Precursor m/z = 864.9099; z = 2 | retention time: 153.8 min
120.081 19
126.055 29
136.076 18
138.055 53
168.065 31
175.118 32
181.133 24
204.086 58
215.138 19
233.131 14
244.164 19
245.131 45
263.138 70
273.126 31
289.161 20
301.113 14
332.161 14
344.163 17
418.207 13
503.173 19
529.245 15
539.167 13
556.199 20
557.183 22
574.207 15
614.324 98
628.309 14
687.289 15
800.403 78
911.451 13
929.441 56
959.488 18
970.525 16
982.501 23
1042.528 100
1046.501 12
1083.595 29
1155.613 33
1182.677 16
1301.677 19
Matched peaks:
175.118: y(1) +R
289.161: y(2) +N
418.207: y(3) +E
614.324: y(5) +PV
800.403: y(6) +W
929.441: y(7) +E
1042.528: y(8) +L
1155.613: y(9) +I
503.173: b(5)
574.207: b(6) +A
687.289: b(7) +I
556.199: b(6)-H2O
557.183: b(6)-NH3
301.113: int GEN
Possible sequences:
1) SGENDAILEWPVENR | near certain
Modified residues: none | Calculated mass: 1727.8115 Da | Mass error: -3.6 ppm | Share of listed intensity explained: 45% | From protein: Meprin A subunit alpha (MEP1A, Q16819) | Position in protein: 490-504 | Protein's organism: Homo sapiens | Precursor neutral mass: 1727.805 Da | Order not fixed by the main ion series: S1-D5, P11-V12

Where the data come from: Biological source: Homo sapiens. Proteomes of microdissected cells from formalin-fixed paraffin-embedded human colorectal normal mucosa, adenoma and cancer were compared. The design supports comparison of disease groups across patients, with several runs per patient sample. Experimental condition: material: colorectal tissue, microdissected cells (FFPE); clinical group: cancer. Fragmented using HCD.